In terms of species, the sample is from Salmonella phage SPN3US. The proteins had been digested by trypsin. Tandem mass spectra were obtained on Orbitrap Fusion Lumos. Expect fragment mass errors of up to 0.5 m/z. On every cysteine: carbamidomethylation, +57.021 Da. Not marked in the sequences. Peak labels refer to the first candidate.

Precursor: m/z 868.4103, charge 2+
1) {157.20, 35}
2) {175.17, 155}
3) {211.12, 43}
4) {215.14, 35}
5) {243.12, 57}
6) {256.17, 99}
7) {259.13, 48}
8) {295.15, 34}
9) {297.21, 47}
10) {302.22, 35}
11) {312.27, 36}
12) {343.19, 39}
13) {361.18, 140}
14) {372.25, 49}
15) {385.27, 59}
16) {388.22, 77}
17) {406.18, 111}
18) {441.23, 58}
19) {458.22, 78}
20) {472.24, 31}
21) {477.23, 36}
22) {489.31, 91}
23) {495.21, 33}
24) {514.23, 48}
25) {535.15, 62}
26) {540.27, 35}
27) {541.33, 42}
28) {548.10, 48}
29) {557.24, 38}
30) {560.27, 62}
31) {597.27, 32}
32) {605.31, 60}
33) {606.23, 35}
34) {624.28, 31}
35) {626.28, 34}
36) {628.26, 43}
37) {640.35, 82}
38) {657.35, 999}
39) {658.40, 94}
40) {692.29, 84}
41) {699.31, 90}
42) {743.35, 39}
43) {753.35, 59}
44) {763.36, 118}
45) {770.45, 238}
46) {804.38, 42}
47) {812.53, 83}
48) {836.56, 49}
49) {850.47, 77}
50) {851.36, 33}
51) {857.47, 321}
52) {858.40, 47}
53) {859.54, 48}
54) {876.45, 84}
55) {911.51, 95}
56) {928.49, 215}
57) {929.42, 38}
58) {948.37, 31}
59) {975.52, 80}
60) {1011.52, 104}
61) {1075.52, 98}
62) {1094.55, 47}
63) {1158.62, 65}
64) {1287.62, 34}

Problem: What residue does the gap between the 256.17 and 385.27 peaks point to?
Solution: The gap comes to 129.10. The residue that fits is glutamate (E), residue mass 129.04.

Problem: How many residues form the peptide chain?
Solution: It has 15 residues.

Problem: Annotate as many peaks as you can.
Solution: 157.20 = y1-H2O, 175.17 = y1, 256.17 = b3, 343.19 = y2-H2O, 361.18 = y2, 385.27 = b4, 472.24 = y3-NH3, 489.31 = y3, 514.23 = b5, 560.27 = y4, 640.35 = y5-NH3, 657.35 = y5, 658.40 = y5 isotope, 753.35 = y6-NH3, 770.45 = y6, 857.47 = y7, 858.40 = y7 isotope, 859.54 = prec-H2O 2+, 911.51 = y8-NH3, 928.49 = y8, 929.42 = y8 isotope, 948.37 = b9-H2O, 1075.52 = y9, 1158.62 = b11-H2O

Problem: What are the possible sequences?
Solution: AAIEEM[Oxidation]M[Oxidation]ASLPAQWR, 99%

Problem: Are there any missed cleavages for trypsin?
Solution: Missed sites: 0.

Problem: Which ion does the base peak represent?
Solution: Assignment for m/z 657.35: y5, i.e. the last 5 residues (PAQWR), charge 1+.

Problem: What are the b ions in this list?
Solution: b3, b4 and b5.